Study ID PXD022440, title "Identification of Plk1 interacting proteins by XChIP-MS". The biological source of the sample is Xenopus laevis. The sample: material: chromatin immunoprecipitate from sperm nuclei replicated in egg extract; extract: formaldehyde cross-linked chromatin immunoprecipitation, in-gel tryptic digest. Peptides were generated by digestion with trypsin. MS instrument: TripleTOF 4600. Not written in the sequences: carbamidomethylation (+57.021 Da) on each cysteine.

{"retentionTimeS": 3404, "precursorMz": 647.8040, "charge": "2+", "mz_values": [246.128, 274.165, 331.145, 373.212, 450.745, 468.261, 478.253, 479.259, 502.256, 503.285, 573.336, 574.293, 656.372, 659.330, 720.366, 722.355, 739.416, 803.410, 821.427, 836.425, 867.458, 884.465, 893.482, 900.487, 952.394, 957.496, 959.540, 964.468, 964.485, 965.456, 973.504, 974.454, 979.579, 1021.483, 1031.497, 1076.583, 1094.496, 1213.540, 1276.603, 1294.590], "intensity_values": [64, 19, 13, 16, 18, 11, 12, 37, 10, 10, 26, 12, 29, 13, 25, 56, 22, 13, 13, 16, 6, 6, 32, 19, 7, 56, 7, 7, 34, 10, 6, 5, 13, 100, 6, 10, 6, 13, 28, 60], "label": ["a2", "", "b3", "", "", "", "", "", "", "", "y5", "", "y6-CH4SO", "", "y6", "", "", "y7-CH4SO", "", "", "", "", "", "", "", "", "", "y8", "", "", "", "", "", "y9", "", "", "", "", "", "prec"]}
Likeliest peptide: CLGPM[Oxidation]M[Oxidation]AEVVR
Chance of being right: 90%
Formula: C52H91N15O17S3; Monoisotopic mass: 1293.5880 Da; Bonds covered: 4 of 10; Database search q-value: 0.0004; Order not shown by the fragments: C1-L2, P4-M5, A7-R11